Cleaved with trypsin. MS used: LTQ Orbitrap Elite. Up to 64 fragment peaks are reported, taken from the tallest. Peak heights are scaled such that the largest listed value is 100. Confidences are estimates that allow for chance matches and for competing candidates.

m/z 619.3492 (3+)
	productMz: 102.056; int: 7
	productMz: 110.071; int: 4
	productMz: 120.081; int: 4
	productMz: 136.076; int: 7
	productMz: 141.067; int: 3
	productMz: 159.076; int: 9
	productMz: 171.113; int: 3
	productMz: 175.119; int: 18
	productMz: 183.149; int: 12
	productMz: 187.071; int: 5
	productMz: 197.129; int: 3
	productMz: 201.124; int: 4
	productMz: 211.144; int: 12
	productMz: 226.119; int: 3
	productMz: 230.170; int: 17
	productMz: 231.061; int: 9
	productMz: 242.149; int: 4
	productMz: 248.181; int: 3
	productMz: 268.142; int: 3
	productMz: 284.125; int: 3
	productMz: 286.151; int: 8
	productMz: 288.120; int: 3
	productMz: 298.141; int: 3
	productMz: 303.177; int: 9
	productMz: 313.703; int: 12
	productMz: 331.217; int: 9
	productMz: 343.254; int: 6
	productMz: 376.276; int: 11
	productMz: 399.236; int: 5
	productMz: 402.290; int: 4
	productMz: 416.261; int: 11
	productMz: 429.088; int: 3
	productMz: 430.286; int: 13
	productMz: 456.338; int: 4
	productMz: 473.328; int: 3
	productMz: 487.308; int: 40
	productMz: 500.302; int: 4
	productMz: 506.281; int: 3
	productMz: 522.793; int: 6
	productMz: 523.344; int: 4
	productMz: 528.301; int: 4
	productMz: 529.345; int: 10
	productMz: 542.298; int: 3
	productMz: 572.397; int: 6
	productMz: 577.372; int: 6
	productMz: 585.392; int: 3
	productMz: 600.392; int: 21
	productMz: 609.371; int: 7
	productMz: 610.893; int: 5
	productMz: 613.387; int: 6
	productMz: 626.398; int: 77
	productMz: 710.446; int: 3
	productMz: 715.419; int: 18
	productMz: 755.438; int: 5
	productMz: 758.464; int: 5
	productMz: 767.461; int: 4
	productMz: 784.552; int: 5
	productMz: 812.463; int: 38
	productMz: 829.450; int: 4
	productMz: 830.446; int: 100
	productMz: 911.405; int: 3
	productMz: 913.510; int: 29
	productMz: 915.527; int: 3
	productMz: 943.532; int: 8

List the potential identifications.
(+229.16)-TVGIDDLTGEPLIQR
Reliability: very high, 99%

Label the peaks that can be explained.
102.056 imm E
141.067 internal TG-18
159.076 internal TG
171.113 internal GI
175.119 y1
183.149 internal PL-28
187.071 internal GE
211.144 internal PL
230.170 cleaved tag
231.061 internal DD
242.149 internal IQ
284.125 internal GEP
286.151 y2-17
288.120 internal TGE
303.177 y2
313.703 y5^2
331.217 b1
399.236 y3-17
402.290 a2
416.261 y3
430.286 b2
487.308 b3
529.345 y4
572.397 a4
600.392 b4
609.371 y5-17
626.398 y5
715.419 b5
755.438 y6
812.463 y7
830.446 b6
913.510 y8
943.532 b7

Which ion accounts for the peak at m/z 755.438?
m/z 755.438 is y6: the last 6 residues (EPLIQR), charge 1+.

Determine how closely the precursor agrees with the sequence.
The error is +0.2 ppm, given a calculated m/z of 619.3491.